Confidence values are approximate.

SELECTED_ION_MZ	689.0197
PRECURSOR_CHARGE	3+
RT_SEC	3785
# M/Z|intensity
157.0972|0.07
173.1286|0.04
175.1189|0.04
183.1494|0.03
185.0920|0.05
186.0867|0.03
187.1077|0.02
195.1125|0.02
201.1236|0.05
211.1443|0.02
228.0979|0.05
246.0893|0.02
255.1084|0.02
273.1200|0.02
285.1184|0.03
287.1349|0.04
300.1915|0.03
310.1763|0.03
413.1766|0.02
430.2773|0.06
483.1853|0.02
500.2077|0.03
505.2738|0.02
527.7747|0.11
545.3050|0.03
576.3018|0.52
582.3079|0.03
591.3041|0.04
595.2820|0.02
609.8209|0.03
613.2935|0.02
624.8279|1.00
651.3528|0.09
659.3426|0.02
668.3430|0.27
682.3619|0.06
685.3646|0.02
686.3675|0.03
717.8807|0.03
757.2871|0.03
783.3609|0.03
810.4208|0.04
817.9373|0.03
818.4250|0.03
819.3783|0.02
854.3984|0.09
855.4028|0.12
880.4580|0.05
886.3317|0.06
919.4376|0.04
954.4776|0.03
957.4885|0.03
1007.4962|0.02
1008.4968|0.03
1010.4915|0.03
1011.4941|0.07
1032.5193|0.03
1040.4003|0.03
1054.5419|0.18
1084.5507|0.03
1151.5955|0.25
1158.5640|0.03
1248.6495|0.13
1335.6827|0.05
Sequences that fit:
- GSTGQSIVSPPPFQHDLAAR | 0.99
Formula: C90H141N27O29
Precursor error: -0.8 ppm
Share of listed intensity explained: 74%
Bond coverage: 12 of 19
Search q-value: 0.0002
Neutral mass: 2064.037 Da
Assignments: 157.0972 = int SP-CO; 173.1286 = int SI-CO; 175.1189 = y1; 185.0920 = int SP; 186.0867 = int GQ; 187.1077 = int VS; 195.1125 = int PP; 201.1236 = int SI; 228.0979 = b3-H2O; 255.1084 = int GQS-H2O; 273.1200 = int GQS; 285.1184 = b4-H2O; 287.1349 = int TGQ; 300.1915 = int SIV; 413.1766 = b5-H2O; 430.2773 = y4; 500.2077 = b6-H2O; 527.7747 = y9^2; 545.3050 = y5; 576.3018 = y10^2; 613.2935 = b7-H2O; 624.8279 = y11^2; 659.3426 = y12-H2O^2; 668.3430 = y12^2; 682.3619 = y6; 717.8807 = y13^2; 810.4208 = y7; 817.9373 = y15^2; 957.4885 = y8; 1054.5419 = y9; 1151.5955 = y10; 1248.6495 = y11; 1335.6827 = y12

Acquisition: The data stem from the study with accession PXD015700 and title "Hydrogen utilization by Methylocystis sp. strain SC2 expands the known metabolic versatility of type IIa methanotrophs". The biological source of the sample is Methylocystis hydrogenophila. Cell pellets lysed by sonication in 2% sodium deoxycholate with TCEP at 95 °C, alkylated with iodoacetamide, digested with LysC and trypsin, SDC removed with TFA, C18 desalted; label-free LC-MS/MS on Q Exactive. Conditions of this sample: strain: SC2; material: cells. The sample was digested using trypsin. The mass spectrometer was Q Exactive.